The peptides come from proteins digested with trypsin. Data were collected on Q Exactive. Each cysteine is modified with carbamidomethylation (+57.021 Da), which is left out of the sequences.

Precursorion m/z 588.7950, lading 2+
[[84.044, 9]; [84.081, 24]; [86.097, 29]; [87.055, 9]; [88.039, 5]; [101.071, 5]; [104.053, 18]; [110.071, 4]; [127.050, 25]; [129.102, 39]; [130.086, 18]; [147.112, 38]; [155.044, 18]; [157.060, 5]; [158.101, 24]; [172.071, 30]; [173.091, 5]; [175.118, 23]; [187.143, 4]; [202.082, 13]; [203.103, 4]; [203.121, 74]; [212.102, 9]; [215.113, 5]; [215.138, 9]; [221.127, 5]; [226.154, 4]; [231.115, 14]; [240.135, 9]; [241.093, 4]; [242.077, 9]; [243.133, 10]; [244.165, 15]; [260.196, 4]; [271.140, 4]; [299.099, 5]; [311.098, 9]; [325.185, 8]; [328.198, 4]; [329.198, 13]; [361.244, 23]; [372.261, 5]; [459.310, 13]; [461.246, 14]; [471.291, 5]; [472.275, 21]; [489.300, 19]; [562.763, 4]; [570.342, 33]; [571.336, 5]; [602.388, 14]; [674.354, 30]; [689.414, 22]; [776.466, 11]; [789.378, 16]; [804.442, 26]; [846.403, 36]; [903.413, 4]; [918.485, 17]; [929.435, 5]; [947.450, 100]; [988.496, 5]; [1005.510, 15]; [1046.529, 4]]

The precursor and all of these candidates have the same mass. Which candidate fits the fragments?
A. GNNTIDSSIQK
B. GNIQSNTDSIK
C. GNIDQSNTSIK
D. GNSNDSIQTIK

The answer is D. b and y ions that find a matching peak: 3 for A, 4 for B, 5 for C and 10 for D.

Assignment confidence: 0.99
Peak identities: immonium Q-NH3 at 84.044 | immonium K-NH3 at 84.081 | immonium L/I at 86.097 | immonium N at 87.055 | immonium D at 88.039 | immonium Q at 101.071 | y1-H2O at 129.102 | y1-NH3 at 130.086 | y1 at 147.112 | b2-NH3 at 155.044 | b2 at 172.071 | b3-H2O at 241.093 | b3-NH3 at 242.077 | y2 at 260.196 | y3 at 361.244 | y4-H2O at 471.291 | y4-NH3 at 472.275 | y4 at 489.300 | y5 at 602.388 | y6 at 689.414 | y7 at 804.442 | y8 at 918.485 | y9-NH3 at 988.496 | y9 at 1005.510
Looks chimeric with: MVTGDNVNTAR (2+, m/z 589.28): y1 at 175.118 | b2 at 231.115 | y4 at 461.246 | y6 at 674.354 | y7 at 789.378 | y8 at 846.403 | y9 at 947.450